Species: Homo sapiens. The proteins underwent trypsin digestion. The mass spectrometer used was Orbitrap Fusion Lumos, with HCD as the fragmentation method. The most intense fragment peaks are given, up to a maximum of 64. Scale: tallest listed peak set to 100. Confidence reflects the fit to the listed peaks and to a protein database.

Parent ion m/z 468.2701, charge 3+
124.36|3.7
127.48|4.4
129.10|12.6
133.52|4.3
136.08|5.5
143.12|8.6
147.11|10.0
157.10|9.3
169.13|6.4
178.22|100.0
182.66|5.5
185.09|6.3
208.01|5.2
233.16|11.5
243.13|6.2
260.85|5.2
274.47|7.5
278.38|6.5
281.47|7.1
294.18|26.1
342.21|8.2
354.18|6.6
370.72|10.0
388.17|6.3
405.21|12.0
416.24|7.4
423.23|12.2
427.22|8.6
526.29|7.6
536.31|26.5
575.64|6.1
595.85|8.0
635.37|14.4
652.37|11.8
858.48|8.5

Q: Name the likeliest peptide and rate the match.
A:
#1 VPSLEK[GG]VLEFK | 99%

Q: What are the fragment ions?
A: y1 147.11; y2 294.18; y3 423.23; y4 536.31; y5 635.37; y10²⁺ 652.37; b5 526.29; y1-H2O 129.10; y3-H2O 405.21; a2 169.13; int. PSLE 427.22

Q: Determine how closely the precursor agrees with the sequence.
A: By calculation the m/z is 468.2695, which means an error of +1.2 ppm.

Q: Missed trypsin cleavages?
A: No missed sites.

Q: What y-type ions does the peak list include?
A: y1, y2, y3, y4, y5 and y10.